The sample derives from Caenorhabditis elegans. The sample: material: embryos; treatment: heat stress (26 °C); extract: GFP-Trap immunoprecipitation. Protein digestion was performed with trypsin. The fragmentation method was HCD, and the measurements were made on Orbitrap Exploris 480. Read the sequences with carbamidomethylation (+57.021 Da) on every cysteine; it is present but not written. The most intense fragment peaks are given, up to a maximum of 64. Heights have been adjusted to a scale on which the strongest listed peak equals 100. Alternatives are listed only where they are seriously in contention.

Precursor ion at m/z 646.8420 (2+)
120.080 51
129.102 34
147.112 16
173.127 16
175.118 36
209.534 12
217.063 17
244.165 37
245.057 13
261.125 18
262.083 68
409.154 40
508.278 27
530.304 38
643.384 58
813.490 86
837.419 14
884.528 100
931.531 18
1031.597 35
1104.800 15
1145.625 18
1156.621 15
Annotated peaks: y9 = 884.528, y8 = 813.490, b2 = 262.083, y6 = 643.384, immonium F = 120.080, b3 = 409.154, y5 = 530.304, y1 = 175.118, y10 = 1031.597, y11 = 1145.625, b2-17 = 245.057
ID: M[Oxidation]NFAGILGQGLR
Conf.: 0.99
PTMs: oxidation on M1
Chemical formula: C56H93N17O16S
Error: -1.0 ppm
Explained intensity: 69%
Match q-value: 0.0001
Organism: Caenorhabditis elegans
Stretches of unproven order: G5-I6, G8-L11